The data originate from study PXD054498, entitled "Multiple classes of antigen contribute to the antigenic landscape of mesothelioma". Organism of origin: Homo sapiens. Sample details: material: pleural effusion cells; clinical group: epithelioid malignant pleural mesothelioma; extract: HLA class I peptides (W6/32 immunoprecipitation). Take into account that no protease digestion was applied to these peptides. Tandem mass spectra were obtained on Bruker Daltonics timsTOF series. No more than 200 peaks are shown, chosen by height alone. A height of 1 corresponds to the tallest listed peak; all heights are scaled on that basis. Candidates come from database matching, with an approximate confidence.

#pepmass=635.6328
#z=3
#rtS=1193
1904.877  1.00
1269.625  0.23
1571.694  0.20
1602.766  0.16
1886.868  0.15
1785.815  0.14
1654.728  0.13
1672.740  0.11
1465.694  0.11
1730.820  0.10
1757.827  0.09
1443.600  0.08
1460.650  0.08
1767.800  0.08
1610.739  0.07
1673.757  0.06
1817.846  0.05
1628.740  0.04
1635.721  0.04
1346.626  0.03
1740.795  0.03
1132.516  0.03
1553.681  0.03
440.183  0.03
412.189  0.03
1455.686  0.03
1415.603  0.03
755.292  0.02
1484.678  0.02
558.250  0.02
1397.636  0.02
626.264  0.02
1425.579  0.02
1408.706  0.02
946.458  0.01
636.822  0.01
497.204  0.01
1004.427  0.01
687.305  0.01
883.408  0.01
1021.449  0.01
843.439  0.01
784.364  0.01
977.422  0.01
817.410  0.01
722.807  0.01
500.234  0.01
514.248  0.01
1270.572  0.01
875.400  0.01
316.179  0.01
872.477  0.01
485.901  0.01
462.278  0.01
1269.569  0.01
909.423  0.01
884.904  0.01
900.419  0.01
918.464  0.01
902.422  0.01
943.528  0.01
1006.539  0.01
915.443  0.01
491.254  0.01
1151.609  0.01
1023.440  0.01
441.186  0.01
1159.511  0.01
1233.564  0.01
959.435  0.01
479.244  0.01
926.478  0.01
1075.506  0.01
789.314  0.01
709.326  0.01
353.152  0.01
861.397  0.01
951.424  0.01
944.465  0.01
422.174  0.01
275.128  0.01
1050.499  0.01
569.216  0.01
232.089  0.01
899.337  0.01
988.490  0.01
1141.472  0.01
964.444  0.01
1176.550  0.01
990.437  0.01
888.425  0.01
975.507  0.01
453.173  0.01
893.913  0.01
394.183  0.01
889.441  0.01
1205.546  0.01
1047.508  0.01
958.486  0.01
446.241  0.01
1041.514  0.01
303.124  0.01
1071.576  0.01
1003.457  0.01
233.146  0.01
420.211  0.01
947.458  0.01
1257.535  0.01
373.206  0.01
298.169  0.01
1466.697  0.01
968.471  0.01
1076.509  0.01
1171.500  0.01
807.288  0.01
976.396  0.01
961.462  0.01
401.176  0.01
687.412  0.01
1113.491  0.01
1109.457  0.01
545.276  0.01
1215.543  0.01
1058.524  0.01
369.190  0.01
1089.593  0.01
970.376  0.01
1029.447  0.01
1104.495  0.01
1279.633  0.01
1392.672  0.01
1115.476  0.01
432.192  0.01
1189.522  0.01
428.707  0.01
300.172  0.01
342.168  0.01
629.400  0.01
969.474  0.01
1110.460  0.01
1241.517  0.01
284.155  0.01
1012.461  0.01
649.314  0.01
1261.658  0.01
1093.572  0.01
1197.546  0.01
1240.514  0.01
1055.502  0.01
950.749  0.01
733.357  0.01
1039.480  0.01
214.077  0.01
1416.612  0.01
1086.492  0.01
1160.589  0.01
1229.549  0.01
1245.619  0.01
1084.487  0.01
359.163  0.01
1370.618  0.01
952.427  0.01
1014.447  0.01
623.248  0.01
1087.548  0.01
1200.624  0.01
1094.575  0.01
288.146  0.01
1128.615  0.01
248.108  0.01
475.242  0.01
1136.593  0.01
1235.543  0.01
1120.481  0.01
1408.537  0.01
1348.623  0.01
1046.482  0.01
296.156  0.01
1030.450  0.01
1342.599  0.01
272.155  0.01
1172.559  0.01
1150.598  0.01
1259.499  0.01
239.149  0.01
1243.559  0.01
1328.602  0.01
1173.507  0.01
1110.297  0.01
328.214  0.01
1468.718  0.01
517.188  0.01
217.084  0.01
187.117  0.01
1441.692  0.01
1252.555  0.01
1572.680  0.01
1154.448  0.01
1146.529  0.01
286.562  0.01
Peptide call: SSGAHGEEGSARMWKTLT
Match confidence: confident, 99%
Competing matches: none in contention
Modified residues: none; Chemical formula: C79H125N25O28S; Theoretical neutral mass: 1903.8847 Da; Error: -4.2 ppm; Bonds covered: 16 of 17; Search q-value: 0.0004; Protein's organism: Homo sapiens
Assignments:
- b3-H2O, 214.077
- b3, 232.089
- y2, 233.146
- b4, 303.124
- y3-H2O, 316.179
- int. SGAH, 353.152
- a5, 412.189
- b5-H2O, 422.174
- b5, 440.183
- b5 iso1, 441.186
- int. HGEE, 453.173
- b6, 497.204
- y13++, 733.357
- b8, 755.292
- b17-NH3++, 884.904
- b10, 899.337
- y17-H2O++, 900.419
- y17++, 909.423
- y7-NH3, 918.464
- b11, 970.376
- y8, 1006.539
- y9, 1093.572
- y9 iso1, 1094.575
- b12-NH3, 1109.457
- b12-NH3 iso1, 1110.460
- y10, 1150.598
- b13-NH3, 1240.514
- b13-NH3 iso1, 1241.517
- b13, 1257.535
- y11, 1279.633
- y12, 1408.706
- a14, 1415.603
- a14 iso1, 1416.612
- b14-H2O, 1425.579
- b14, 1443.600
- y13, 1465.694
- y13 iso1, 1466.697
- b15-H2O, 1553.681
- b15, 1571.694
- b15 iso1, 1572.680
- y14, 1602.766
- b16-H2O, 1654.728
- b16, 1672.740
- b16 iso1, 1673.757
- y16, 1730.820
- a17, 1757.827
- b17-H2O, 1767.800
- b17, 1785.815
- y17, 1817.846
- p, 1904.877